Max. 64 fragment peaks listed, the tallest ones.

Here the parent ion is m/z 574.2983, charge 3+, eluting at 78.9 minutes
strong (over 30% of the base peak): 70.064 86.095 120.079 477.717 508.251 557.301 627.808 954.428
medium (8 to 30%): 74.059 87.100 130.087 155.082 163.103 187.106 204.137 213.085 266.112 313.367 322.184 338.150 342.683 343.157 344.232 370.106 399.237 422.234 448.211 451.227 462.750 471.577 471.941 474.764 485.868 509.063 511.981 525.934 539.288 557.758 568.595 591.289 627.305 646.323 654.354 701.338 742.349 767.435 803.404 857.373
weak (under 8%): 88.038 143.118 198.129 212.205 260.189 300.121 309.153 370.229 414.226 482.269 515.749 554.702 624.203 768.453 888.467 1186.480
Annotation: 70.064 = P immonium; 74.059 = T immonium; 86.095 = L/I immonium; 88.038 = D immonium; 120.079 = F immonium; 155.082 = internal GP; 213.085 = internal PD; 322.184 = y2; 399.237 = b3; 451.227 = y3; 477.717 = y8++; 482.269 = b4-H2O; 508.251 = y4; 539.288 = b5-H2O; 557.301 = b5; 627.305 = b12-NH3++; 654.354 = b6; 742.349 = y6; 767.435 = b7; 857.373 = y7; 954.428 = y8
Ranked matches:
#1 [+43.0058]-NKLTGPIPDSFGEFR, 75%
#2 NK[+43.0058]LTGPIPDSFGEFR, 10%
Positional isomers that this scan does not fully resolve.
Observed mass: 1719.873 Da

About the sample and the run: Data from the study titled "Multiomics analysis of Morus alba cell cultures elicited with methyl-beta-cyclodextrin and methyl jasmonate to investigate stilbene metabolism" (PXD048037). Source species: Morus alba. Sample conditions: material: suspension culture cells; extract: total protein, phenol extraction, tryptic digest. Protein cleavage by trypsin. Data were collected with CID fragmentation on 6550 iFunnel Q-TOF LC/MS.